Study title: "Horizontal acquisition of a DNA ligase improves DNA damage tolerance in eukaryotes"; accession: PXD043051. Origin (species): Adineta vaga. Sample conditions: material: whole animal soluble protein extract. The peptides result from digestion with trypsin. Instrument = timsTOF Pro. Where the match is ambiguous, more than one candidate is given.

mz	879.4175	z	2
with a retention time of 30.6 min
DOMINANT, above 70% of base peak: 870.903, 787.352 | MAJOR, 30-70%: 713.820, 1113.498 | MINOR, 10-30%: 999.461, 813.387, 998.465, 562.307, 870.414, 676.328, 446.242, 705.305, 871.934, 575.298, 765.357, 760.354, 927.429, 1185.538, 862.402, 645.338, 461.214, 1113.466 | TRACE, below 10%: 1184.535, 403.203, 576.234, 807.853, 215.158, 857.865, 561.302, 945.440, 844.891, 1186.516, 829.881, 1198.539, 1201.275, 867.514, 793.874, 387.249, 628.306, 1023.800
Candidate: AIFNQADANHDGTIDR
Est. probability: 99%
Chemical formula: C73H112N24O27 | Precursor mass error: +4.3 ppm | Matched intensity: 69% | Backbone bonds with an ion: 10 of 15 | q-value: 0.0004 | Measured neutral mass: 1756.820 Da
Fragment matches:
b4	446.242
FNQA internal	461.214
y5	561.302
b6-NH3	628.306
b6	645.338
y6	676.328
y13-NH3^2	705.305
y13^2	713.820
y14^2	787.352
y7	813.387
parent-H2O^2	870.414
parent-NH3^2	870.903
y8	927.429
b9	945.440
y9	998.465
y9 isotope	999.461
y10	1113.498
y11	1184.535
y11 isotope	1185.538